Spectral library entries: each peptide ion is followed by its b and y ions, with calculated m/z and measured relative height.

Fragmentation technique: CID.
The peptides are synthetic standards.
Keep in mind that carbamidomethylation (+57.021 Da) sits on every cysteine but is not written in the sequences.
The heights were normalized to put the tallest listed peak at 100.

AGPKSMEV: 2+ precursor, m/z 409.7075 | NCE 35
[118.086]=6 <y1>, [247.129]=3 <y2>, [345.678]=33 <y6(2+)>
[351.168]=24 <b7(2+)>, [354.214]=1 <b4>, [374.189]=2 <y7(2+)>
[378.169]=2 <y3>, [572.286]=13 <b6>, [690.349]=3 <y6>
[701.329]=100 <b7>

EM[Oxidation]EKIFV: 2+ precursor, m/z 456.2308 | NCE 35
[265.155]=100 <y2>, [277.085]=5 <b2>, [324.157]=5 <b5(2+)>
[378.239]=29 <y3>, [391.709]=5 <y6(2+)>, [397.691]=29 <b6(2+)>
[406.128]=7 <b3>, [506.334]=27 <y4>, [635.376]=34 <y5>
[647.307]=15 <b5>, [794.375]=24 <b6>

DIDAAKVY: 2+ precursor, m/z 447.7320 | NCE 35
[182.081]=19 <y1>, [229.118]=30 <b2>, [281.150]=4 <y2>
[344.145]=10 <b3>, [357.195]=5 <b7(2+)>, [390.219]=6 <y7(2+)>
[409.245]=6 <y3>, [415.182]=8 <b4>, [480.282]=13 <y4>
[486.219]=6 <b5>, [551.319]=13 <y5>, [614.314]=5 <b6>
[666.346]=100 <y6>, [713.383]=25 <b7>